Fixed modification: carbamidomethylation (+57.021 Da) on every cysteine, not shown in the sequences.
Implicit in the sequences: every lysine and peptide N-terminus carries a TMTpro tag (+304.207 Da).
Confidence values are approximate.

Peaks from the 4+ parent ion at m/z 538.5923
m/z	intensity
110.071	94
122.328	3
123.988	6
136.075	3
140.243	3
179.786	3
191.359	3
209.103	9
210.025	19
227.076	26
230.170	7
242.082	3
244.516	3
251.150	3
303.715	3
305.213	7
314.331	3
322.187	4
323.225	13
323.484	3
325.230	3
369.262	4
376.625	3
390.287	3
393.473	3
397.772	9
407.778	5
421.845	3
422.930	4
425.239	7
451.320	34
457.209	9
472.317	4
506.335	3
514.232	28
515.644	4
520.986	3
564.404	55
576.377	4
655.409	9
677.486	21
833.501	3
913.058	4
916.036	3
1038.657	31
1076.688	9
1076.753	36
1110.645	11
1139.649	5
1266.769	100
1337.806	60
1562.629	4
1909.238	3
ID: KGPFIDAHLLK
ID confidence: confident
Mods: only the fixed ones | Formula: C83[13C]21H170N18[15N]6O23 | Monoisotopic mass: 2150.3397 Da | Mass error: +0.2 ppm | Cleavages seen: 9 of 10 | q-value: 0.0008
Assignments: immonium H (110.071), int. AH (209.103), int. HL (251.150), cleaved tag (305.213), int. AHL (322.187), b1^2 (369.262), b2^2 (397.772), y4^2 (407.778), y1 (451.320), y2 (564.404), b5^2 (576.377), y3 (677.486), b4 (1038.657), b6 (1266.769), b7 (1337.806)

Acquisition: The protease here was trypsin. Recorded on Orbitrap Exploris 480. Charge deconvolution was applied to those fragments whose charge was readable.